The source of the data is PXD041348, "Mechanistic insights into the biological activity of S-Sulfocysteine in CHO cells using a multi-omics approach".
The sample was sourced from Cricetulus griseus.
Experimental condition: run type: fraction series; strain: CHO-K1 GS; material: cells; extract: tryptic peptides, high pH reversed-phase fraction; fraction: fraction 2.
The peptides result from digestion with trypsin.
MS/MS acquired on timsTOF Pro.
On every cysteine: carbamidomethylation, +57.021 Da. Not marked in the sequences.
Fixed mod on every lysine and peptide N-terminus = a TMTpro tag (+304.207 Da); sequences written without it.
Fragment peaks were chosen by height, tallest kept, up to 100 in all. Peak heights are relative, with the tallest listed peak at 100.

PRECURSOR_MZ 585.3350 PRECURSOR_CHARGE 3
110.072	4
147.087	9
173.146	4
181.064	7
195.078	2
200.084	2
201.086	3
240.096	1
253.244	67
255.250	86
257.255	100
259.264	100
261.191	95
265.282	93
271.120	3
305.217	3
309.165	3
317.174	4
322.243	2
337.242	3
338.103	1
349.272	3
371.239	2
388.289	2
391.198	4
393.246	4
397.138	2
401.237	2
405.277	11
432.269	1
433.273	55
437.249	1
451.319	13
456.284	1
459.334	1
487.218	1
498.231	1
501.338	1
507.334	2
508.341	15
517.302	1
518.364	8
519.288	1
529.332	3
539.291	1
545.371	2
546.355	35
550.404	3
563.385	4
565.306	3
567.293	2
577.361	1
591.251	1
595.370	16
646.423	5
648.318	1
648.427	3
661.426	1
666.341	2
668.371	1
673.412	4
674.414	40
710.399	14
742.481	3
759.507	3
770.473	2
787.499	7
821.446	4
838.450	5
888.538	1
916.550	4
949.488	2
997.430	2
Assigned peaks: y1 +K at 451.319, y2 +G at 508.341, y3 +S at 595.370, y4 +D at 710.399, y5 +Q at 838.450, b1 +Q at 433.273, b2 +I at 546.355, b3 +Q at 674.414, b4 +L at 787.499, b5 +E at 916.550, y3-H2O at 577.361, y6-H2O at 949.488, b2-NH3 at 529.332, b4-NH3 at 770.473, a1 at 405.277, a2 at 518.364, a3 at 646.423, a4 at 759.507
Potential peptides:
1. QIQLEQDSGK: 99%
PTMs: only the fixed ones
Cleavages seen: 9 of 9
Residues whose order the peaks leave open: none